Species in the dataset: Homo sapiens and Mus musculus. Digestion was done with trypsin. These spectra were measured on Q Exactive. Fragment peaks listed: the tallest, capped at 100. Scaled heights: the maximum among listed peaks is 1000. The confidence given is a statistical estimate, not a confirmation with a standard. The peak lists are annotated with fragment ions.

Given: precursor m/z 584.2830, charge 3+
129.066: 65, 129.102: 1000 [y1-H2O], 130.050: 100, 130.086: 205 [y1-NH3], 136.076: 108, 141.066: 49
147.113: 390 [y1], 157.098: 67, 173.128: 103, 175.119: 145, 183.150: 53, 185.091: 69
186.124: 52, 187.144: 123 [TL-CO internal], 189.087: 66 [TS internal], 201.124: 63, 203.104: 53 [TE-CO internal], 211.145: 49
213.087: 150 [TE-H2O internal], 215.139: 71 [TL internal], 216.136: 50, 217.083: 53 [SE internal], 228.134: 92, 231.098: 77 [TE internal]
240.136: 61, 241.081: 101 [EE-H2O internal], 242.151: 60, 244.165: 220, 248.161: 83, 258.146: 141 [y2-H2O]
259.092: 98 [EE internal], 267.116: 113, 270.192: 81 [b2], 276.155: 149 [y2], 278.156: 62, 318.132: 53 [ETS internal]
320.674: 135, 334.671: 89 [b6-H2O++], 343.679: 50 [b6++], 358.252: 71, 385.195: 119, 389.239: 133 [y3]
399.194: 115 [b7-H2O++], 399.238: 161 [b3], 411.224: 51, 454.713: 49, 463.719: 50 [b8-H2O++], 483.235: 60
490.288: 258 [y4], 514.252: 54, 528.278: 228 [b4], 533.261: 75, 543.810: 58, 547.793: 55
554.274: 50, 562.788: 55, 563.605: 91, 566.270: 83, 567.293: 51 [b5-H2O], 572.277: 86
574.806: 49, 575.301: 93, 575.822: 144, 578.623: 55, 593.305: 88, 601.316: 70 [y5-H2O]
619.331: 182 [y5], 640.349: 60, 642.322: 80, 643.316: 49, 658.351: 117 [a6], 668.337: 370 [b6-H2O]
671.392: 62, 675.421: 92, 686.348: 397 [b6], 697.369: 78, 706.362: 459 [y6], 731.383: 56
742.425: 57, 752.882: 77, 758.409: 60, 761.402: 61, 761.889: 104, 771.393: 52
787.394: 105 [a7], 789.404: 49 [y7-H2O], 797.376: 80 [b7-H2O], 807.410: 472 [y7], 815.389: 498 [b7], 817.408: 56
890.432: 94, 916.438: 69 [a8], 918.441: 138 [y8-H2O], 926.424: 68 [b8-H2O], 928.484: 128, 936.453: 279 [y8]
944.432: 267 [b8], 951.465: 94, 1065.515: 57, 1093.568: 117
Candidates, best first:
1) RLEEGTEETSETLEK [99%]
Modifications: none
Theoretical neutral mass: 1749.8269 Da
Share of listed intensity explained: 62%
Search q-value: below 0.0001
Precursor neutral mass: 1749.827 Da